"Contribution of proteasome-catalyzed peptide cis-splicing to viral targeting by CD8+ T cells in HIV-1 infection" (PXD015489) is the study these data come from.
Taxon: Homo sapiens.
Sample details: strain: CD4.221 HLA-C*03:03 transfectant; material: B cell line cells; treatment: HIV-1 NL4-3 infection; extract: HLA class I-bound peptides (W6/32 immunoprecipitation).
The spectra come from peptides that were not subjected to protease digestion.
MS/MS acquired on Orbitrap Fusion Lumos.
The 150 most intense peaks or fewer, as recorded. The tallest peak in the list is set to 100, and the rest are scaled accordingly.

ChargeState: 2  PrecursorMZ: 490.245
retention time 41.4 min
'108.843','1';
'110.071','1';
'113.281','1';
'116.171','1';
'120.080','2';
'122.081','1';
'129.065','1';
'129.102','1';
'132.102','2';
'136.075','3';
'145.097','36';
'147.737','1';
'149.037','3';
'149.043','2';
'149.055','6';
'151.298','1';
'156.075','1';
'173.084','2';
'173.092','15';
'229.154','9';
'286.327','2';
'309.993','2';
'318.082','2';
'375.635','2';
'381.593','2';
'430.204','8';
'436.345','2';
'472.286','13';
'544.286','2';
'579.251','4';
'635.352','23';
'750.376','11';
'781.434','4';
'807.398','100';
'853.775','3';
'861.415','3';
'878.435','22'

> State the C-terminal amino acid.
L/I (leucine or isoleucine).

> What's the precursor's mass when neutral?
With 1.00728 as the proton mass, (m/z − 1.00728) × 2 = 978.475 Da.

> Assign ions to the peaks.
ion	m/z
int AG	129.07
y1	132.10
immonium Y	136.08
a2	145.10
b2	173.09
y2	229.15
y4	472.29
y5	635.35
y6	750.38
y7	807.40
y8-17	861.42
y8	878.44

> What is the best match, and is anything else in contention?
TAGDYSRPL
Conf.: high

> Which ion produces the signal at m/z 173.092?
mz=173.092; ion=b2; description=the first 2 residues (TA), charge 1+

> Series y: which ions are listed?
y1, y2, y4, y5, y6, y7 and y8.

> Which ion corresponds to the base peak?
The identity of the m/z 807.398 peak is y7: the last 7 residues (GDYSRPL), charge 1+.